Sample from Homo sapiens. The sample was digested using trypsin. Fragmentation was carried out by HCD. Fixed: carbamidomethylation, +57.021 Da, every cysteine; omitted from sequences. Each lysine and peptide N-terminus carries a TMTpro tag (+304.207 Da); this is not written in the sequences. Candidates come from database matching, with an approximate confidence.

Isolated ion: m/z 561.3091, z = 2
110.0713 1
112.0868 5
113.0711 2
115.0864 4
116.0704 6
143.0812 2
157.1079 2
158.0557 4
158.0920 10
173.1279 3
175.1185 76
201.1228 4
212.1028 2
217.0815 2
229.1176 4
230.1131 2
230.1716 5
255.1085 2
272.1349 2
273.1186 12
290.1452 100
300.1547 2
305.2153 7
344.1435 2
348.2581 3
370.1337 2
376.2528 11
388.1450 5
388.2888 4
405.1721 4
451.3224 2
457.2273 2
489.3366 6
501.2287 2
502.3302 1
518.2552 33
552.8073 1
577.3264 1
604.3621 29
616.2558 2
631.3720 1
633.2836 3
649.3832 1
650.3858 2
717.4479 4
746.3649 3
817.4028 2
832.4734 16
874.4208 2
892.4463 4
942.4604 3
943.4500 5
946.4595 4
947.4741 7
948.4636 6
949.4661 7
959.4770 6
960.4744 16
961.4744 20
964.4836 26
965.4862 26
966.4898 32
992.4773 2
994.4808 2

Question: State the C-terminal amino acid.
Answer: Arginine, symbol R.

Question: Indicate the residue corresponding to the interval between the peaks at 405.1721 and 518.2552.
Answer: A residue mass of 113.0841, that of leucine or isoleucine (L/I), matches the observed gap of 113.0831.

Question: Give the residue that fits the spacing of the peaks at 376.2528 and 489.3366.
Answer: The separation is 113.0838, consistent with leucine or isoleucine (L/I) at residue mass 113.0841.

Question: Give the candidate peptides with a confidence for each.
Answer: ALDLDDR
Posterior probability: 99%
Could also be: n/a

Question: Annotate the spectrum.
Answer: 112.0868 [imm(R-NH3)] | 157.1079 [y1-H2O] | 158.0920 [y1-NH3] | 175.1185 [y1] | 201.1228 [internal-LD-CO] | 229.1176 [internal-LD] | 272.1349 [y2-H2O] | 273.1186 [y2-NH3] | 290.1452 [y2] | 305.2153 [tag ion] | 344.1435 [internal-DLD] | 348.2581 [a1] | 376.2528 [b1] | 388.1450 [y3-NH3] | 405.1721 [y3] | 457.2273 [internal-LDLD] | 489.3366 [b2] | 501.2287 [y4-NH3] | 518.2552 [y4] | 604.3621 [b3] | 616.2558 [y5-NH3] | 633.2836 [y5] | 717.4479 [b4] | 746.3649 [y6] | 832.4734 [b5]

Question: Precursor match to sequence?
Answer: Theory gives m/z 561.3097; the error is then -1.1 ppm.

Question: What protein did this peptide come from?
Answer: BRCA1-A complex subunit Abraxas 1 (ABRAXAS1, Q6UWZ7), residues 348 to 354.